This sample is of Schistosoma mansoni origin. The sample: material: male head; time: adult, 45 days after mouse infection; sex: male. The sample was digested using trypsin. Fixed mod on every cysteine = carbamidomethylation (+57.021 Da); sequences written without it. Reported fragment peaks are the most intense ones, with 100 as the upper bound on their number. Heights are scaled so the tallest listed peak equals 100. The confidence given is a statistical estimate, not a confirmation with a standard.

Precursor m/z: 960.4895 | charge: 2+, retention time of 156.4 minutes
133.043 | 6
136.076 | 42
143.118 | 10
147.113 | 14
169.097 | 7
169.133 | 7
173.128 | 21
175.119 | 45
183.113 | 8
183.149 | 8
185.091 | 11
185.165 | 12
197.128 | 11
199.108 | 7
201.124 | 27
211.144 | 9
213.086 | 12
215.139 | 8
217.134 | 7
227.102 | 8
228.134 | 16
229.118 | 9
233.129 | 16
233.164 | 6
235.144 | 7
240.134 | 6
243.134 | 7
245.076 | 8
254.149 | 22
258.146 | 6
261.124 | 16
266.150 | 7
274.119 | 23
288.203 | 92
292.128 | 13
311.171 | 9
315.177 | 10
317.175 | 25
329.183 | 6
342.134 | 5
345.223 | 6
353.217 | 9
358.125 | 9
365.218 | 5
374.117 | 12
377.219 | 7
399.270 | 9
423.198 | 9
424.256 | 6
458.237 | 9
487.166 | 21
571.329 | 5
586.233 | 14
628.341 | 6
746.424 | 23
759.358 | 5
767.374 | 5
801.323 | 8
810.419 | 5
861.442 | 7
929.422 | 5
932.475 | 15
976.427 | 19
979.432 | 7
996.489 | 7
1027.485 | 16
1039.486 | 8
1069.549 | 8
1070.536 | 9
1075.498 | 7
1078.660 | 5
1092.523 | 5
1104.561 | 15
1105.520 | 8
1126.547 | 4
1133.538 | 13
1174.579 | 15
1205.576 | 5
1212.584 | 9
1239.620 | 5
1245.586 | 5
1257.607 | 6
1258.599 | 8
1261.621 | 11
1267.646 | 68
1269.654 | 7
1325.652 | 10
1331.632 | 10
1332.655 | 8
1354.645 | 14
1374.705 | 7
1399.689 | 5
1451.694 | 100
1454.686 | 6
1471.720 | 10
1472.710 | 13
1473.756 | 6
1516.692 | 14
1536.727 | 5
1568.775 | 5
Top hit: ASILGFPTHADFM[+15.9949]LDLR
ID confidence: 90%
Mods: oxidation on M13
Elemental formula: C87H134N22O25S
Calculated mass: 1918.9611 Da
Precursor error: +1.7 ppm
Bond coverage: 7 of 16
Marked peaks: 288.20 = y2, 1267.65 = y11-CH4SO, 175.12 = y1, 746.42 = y6-CH4SO, 254.15 = b3-H2O, 1133.54 = y9, 1331.63 = y11, 1258.60 = b12 iso1, 996.49 = y8, 861.44 = y7-CH4SO, 424.26 = b5-H2O, 1257.61 = b12, 810.42 = y6, 759.36 = y13-H2O²⁺, 1239.62 = b12-H2O, 1568.78 = b15-CH4SO, 571.33 = b6-H2O